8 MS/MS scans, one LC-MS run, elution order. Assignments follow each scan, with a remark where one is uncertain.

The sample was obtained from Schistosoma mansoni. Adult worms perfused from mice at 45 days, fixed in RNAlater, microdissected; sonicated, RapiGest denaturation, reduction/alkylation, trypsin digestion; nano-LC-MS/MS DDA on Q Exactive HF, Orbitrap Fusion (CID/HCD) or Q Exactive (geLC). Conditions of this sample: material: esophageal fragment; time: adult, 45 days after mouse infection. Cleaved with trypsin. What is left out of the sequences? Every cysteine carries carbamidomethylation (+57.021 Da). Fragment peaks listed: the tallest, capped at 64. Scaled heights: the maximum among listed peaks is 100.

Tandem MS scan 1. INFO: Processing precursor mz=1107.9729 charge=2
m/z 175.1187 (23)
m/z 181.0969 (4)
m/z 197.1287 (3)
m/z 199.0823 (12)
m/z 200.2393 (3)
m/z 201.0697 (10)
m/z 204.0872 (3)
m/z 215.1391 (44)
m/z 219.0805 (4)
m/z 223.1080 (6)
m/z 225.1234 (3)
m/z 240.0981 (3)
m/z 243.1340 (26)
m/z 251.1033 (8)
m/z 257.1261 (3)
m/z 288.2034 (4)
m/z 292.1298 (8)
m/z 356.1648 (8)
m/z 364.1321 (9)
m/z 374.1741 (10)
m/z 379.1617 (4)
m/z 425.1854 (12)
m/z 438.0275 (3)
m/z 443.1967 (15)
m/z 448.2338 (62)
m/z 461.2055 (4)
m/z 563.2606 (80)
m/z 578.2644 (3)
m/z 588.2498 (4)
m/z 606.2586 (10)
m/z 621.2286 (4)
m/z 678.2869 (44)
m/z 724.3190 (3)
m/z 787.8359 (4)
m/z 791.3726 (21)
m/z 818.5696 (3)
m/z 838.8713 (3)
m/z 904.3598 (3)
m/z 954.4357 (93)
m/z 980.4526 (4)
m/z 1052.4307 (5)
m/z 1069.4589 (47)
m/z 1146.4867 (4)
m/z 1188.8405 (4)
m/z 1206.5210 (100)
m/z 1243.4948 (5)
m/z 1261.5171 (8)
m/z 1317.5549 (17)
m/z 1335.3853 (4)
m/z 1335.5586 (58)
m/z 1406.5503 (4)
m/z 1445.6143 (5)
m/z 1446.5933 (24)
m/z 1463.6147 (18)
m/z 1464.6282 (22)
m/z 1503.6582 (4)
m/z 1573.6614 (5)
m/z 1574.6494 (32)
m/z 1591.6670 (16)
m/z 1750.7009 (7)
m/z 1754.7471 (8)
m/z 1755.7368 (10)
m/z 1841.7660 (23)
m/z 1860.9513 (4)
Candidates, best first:
* EIMSYQQEHDYIDDCLR, 0.99
Fragment annotation: y9 at 1206.5210 | y7 at 954.4357 | y4 at 563.2606 | y3 at 448.2338 | y10 at 1335.5586 | y8 at 1069.4589 | a2 at 215.1391 | y5 at 678.2869 | y12-NH3 at 1574.6494 | b2 at 243.1340 | y11-NH3 at 1446.5933 | y1 at 175.1187 | y14 at 1841.7660 | y11 13C at 1464.6282 | y6 at 791.3726 | y11 at 1463.6147 | y10-H2O at 1317.5549 | y12 at 1591.6670 | b4-H2O at 443.1967 | b3 at 374.1741 | y13 13C at 1755.7368 | b5-H2O at 606.2586 | MS-H2O internal at 201.0697 | b3-H2O at 356.1648 | SY internal at 251.1033 | YQ internal at 292.1298 | b10 at 1261.5171 | y13 at 1754.7471 | b14-NH3 at 1750.7009 | SY-CO internal at 223.1080 | b10-H2O at 1243.4948 | y11-H2O at 1445.6143 | y8-NH3 at 1052.4307 | y12-H2O at 1573.6614 | y12-NH3^2+ at 787.8359 | MS internal at 219.0805 | y2 at 288.2034 | b4 at 461.2055 | b9 at 1146.4867 | SYQ internal at 379.1617 | b2-H2O at 225.1234 | QQ internal at 257.1261

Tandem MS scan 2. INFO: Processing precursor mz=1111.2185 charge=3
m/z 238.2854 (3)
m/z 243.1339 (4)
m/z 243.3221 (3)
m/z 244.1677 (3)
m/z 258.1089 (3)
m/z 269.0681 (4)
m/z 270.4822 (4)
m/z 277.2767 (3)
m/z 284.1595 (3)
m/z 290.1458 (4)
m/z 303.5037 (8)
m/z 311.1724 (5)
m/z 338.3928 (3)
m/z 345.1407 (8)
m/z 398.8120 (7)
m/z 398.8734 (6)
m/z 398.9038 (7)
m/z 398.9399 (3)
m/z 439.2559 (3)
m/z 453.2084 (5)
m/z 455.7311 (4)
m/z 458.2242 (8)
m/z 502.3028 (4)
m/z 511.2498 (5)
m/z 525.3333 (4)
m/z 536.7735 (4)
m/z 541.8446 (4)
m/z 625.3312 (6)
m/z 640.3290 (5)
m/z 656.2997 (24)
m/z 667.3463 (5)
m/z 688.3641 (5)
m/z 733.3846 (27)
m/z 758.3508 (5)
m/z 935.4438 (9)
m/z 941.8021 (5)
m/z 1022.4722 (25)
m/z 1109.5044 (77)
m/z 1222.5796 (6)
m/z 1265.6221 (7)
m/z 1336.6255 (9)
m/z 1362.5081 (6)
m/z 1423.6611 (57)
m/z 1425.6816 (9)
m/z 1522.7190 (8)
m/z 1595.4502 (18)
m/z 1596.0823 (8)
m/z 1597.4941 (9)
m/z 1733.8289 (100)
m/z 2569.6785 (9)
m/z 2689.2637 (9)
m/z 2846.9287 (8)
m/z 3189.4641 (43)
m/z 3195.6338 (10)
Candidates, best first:
* ISQEIASITPGSQTGQPNVSNISSSDSGSLVDR, 0.90
Fragment annotation: y17 at 1733.8289 | y11 at 1109.5044 | y14 at 1423.6611 | y7 at 733.3846 | y10 at 1022.4722 | y13 at 1336.6255 | y9 at 935.4438 | b4 at 458.2242 | y15 at 1522.7190 | SQE internal at 345.1407 | y12 at 1222.5796 | PNVSNI internal at 625.3312 | b3-H2O at 311.1724 | y4 at 502.3028 | y2 at 290.1458 | EI internal at 243.1339 | QE internal at 258.1089

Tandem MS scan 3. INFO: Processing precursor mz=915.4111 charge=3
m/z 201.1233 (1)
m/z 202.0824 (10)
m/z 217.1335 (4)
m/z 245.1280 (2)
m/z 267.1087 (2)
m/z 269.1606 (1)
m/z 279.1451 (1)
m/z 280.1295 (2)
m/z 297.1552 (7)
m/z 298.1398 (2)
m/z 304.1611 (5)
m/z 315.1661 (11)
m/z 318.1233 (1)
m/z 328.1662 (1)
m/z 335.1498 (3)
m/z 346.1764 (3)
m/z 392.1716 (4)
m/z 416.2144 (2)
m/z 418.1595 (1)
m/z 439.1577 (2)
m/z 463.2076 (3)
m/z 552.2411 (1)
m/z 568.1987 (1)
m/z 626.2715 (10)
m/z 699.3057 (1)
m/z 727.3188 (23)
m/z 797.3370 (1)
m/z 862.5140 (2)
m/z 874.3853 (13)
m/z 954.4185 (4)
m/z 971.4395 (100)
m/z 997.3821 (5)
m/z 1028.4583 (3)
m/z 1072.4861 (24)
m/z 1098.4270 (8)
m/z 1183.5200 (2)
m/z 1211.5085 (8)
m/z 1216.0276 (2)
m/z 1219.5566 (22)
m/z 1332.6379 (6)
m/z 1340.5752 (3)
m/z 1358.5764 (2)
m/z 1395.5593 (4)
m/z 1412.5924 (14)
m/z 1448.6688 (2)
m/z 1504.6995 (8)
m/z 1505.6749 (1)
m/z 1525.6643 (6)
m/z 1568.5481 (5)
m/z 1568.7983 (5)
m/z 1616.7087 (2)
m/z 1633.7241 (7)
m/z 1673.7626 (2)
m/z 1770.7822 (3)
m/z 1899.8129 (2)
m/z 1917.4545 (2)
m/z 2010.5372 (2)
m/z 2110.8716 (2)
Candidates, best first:
* NSLTSDNIEHEGDIFTPFTYQCR, 0.99
Fragment annotation: y7 at 971.4395 | y8 at 1072.4861 | y5 at 727.3188 | y9 at 1219.5566 | b13 at 1412.5924 | y6 at 874.3853 | b3 at 315.1661 | b2 at 202.0824 | y4 at 626.2715 | y12 at 1504.6995 | b3-H2O at 297.1552 | y13 at 1633.7241 | y10 at 1332.6379 | b14 at 1525.6643 | y7-NH3 at 954.4185 | b13-NH3 at 1395.5593 | PF-CO internal at 217.1335 | y3 at 463.2076 | y14 at 1770.7822 | y2 at 335.1498 | FTP internal at 346.1764 | b3-NH3 at 298.1398 | HEGD internal at 439.1577 | y13-NH3 at 1616.7087 | EH internal at 267.1087 | PF internal at 245.1280 | b4 at 416.2144 | TSDN internal at 418.1595 | FTP-H2O internal at 328.1662 | y2-NH3 at 318.1233 | SL internal at 201.1233

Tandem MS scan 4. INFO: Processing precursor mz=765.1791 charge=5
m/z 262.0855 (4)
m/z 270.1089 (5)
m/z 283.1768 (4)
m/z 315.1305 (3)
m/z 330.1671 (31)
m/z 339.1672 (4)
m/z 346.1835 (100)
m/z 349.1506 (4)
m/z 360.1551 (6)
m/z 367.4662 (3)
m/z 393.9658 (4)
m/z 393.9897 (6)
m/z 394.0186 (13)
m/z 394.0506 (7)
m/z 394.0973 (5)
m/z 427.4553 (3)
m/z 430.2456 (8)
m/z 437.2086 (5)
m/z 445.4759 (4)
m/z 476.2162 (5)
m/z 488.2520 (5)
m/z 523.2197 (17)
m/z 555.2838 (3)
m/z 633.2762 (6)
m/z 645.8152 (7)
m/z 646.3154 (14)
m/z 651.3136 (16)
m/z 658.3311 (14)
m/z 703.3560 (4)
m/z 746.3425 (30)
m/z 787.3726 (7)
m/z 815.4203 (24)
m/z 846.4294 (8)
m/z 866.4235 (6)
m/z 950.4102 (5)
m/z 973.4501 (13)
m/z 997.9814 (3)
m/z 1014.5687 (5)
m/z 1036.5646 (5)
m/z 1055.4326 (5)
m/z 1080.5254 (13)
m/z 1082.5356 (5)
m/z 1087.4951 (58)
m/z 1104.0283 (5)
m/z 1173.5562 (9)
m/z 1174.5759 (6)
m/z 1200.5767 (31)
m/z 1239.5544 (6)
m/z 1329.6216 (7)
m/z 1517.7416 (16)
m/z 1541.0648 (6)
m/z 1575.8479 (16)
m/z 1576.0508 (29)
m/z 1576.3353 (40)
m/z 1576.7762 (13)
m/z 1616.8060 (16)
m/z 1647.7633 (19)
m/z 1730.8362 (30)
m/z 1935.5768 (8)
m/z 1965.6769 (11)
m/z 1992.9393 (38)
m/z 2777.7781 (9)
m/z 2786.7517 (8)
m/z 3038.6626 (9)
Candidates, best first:
* YPFDKPGKPGDLTANEVGGDFVNLTWTRPSTDGGGR, 0.90
Fragment annotation: y4 at 346.1835 | y19 at 1992.9393 | b16 at 1730.8362 | y8 at 746.3425 | b4 at 523.2197 | y14 at 1517.7416 | b5 at 651.3136 | y15 at 1616.8060 | b12^2+ at 658.3311 | b7-H2O at 787.3726 | y12^2+ at 645.8152 | PFD internal at 360.1551 | PFDK internal at 488.2520 | DFVN internal at 476.2162 | PGD internal at 270.1089 | KPG internal at 283.1768 | ANE internal at 315.1305
Probably mixed in: SIEINWENNPWK/2 at m/z 765.37, with b3 at 330.1671 | y3 at 430.2456 | y7 at 973.4501 | y8 at 1087.4951 | y9 at 1200.5767 | y10 at 1329.6216

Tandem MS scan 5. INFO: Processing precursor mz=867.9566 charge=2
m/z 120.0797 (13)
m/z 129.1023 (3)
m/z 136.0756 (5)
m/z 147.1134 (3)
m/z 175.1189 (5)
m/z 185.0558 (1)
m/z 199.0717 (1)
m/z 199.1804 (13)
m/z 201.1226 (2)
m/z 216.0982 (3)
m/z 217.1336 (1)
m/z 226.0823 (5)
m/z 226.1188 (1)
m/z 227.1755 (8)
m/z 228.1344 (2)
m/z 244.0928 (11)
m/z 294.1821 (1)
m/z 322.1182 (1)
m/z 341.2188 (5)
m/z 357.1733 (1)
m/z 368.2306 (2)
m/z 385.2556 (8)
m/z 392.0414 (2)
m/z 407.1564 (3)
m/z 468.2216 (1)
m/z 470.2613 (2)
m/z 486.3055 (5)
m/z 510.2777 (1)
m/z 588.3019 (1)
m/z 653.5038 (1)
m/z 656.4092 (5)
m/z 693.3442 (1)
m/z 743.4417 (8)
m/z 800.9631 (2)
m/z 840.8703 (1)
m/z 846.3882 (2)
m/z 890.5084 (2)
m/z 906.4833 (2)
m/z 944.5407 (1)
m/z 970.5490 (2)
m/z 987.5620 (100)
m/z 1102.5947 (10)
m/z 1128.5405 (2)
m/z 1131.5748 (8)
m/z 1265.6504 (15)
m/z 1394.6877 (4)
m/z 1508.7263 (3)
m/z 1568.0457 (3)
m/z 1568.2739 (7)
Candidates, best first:
* LLNEYDPFSGLTPLR, 0.99
Fragment annotation: y9 at 987.5620 | y11 at 1265.6504 | immonium F at 120.0797 | a2 at 199.1804 | NE internal at 244.0928 | y10 at 1102.5947 | y3 at 385.2556 | y7 at 743.4417 | b2 at 227.1755 | y4 at 486.3055 | y1 at 175.1189 | b3 at 341.2188 | NE-H2O internal at 226.0823 | immonium Y at 136.0756 | y6 at 656.4092 | y12 at 1394.6877 | NE-CO internal at 216.0982 | NEY internal at 407.1564 | y13 at 1508.7263 | LN internal at 228.1344 | b4 at 470.2613 | y8 at 890.5084 | y3-NH3 at 368.2306

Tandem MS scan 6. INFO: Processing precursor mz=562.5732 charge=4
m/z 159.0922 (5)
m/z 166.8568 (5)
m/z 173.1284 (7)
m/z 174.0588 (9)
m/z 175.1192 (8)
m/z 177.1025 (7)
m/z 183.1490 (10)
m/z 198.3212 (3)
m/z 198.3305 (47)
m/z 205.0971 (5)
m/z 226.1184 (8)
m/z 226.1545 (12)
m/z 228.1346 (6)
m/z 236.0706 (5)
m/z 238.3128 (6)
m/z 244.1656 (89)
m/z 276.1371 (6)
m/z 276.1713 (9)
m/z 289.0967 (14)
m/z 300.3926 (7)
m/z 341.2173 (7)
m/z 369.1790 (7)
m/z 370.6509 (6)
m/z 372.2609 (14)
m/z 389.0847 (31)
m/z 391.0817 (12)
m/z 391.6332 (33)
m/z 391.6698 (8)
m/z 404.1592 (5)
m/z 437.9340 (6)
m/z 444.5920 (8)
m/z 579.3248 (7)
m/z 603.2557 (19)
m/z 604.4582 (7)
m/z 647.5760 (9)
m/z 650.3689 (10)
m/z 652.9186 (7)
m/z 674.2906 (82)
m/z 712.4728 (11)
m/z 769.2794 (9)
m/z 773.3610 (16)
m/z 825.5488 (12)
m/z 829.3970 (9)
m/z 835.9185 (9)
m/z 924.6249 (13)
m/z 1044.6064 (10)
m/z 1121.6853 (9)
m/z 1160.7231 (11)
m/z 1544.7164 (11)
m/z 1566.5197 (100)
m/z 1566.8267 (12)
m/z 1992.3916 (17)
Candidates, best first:
* DKCGAAAVAGFFKVLNLLKPK, 0.90
Fragment annotation: y2 at 244.1656 | b7 at 674.2906 | b6 at 603.2557 | b8 at 773.3610 | y3 at 372.2609 | CGA internal at 289.0967 | y8 at 924.6249 | y2-H2O at 226.1545 | y7 at 825.5488 | y6 at 712.4728 | b2-H2O at 226.1184 | LNL internal at 341.2173 | VAG internal at 228.1346 | b3 at 404.1592

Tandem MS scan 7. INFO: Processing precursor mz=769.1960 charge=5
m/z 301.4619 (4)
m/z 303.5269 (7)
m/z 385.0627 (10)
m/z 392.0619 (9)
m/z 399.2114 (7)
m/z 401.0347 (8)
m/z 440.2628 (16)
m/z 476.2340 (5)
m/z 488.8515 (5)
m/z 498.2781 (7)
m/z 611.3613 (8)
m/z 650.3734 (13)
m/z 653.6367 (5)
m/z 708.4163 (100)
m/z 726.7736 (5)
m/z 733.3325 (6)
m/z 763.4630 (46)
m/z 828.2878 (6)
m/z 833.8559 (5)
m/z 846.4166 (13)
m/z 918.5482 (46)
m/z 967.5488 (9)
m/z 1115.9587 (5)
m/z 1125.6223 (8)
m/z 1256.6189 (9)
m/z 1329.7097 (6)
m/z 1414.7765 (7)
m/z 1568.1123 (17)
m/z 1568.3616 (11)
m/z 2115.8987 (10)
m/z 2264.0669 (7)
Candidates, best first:
* RPWPLIFGTGFGLGM[Oxidation]GISNCNNDFKQPLPLVSHR, 0.90
Fragment annotation: y6 at 708.4163 | y8 at 918.5482 | b6 at 763.4630 | b5 at 650.3734 | b8 at 967.5488 | b10 at 1125.6223 | y5 at 611.3613 | y4 at 498.2781 | y3 at 399.2114 | b12 at 1329.7097

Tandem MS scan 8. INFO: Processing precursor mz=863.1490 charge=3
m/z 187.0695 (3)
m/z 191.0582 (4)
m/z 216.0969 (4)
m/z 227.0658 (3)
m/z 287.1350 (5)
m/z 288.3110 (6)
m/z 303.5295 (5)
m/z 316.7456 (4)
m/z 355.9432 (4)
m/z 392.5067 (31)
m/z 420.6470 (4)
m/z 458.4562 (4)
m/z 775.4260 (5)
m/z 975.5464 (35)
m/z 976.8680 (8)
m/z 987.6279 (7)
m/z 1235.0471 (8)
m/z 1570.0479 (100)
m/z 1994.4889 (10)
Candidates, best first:
* TNALAVGITLLSTDEILSTNSGIGVK, 0.60
* something unlisted, 0.40
Fragment annotation: y10 at 975.5464 | y8 at 775.4260 | b3 at 287.1350 | b2 at 216.0969